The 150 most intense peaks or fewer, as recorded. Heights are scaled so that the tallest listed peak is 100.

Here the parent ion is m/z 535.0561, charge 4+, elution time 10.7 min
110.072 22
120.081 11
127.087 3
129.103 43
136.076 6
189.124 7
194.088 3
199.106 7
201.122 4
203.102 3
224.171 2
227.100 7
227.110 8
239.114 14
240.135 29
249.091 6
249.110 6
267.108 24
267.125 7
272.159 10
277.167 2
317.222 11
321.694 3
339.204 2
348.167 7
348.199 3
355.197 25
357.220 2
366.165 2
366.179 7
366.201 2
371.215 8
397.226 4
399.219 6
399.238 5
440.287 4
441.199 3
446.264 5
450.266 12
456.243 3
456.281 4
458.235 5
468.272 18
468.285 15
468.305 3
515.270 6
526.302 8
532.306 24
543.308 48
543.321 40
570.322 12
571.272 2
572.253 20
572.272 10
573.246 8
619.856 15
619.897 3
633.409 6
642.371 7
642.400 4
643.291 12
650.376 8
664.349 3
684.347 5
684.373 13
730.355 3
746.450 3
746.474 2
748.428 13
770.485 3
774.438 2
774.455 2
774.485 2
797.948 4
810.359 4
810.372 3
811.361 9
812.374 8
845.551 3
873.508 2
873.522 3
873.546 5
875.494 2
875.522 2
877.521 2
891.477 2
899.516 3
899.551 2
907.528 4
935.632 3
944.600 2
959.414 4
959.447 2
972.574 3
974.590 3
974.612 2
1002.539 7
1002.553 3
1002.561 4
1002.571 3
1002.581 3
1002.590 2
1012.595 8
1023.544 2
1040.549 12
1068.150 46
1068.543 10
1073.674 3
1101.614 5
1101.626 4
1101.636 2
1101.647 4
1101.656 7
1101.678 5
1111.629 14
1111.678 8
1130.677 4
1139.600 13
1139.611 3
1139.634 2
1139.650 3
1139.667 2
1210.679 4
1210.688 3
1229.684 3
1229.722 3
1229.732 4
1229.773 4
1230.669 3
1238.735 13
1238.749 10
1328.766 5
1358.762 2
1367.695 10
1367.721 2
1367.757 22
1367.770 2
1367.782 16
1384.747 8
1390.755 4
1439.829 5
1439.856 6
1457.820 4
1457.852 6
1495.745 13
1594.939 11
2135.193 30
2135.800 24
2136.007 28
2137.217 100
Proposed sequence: HEVKLRNYVVEKVPEKLG
Confidence in the match: 0.99
Modified residues: none; Elemental formula: C97H161N27O27; Theoretical neutral mass: 2136.2055 Da; Precursor mass error: -4.8 ppm; Explained intensity: 37%; Bonds covered: 11 of 17; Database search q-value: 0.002; From protein: L-amino-acid oxidase (IL4I1, Q96RQ9); Protein positions: 150-167; Organism: Homo sapiens; Observed mass: 2136.195 Da; Order not shown by the fragments: H1-E2, K4-Y8, L17-G18
Assignments:
  189.124 y2 +LG
  317.222 y3 +K
  446.264 y4 +E
  543.308 y5 +P
  272.159 y5(2+)
  642.371 y6 +V
  321.694 y6(2+)
  770.485 y7 +K
  899.516 y8 +E
  450.266 y8(2+)
  267.108 b2 +HE
  366.179 b3 +V
  1040.549 b8
  1139.634 b9 +V
  570.322 b9(2+)
  619.856 b10(2+) +V
  1367.757 b11 +E
  684.373 b11(2+)
  748.428 b12(2+) +K
  1594.939 b13 +V
  797.948 b13(2+)
  532.306 b13(3+)
  650.376 b16(3+) +PEK
  877.521 y15-H2O(2+)
  348.167 b3-H2O
  1023.544 b8-NH3
  239.114 a2
  2137.217 p
  355.197 int(PEK)
  456.281 int(VVEK)
  468.285 int(PEKL)
  110.072 immonium H
  136.076 immonium Y

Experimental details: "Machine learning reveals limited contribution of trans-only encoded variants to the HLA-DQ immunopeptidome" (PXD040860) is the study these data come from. Species: Homo sapiens. Conditions of this sample: run type: fraction series; strain: IHW09004; material: HLA-homozygous B lymphoblastoid cells; medium: RPMI with 15% fetal bovine serum and sodium pyruvate; extract: HLA-DQ-bound peptides (SPVL3 antibody affinity eluate); fraction: RP-HPLC fraction 19. Take into account that no protease digestion was applied to these peptides. Spectrometer: TripleTOF 5600.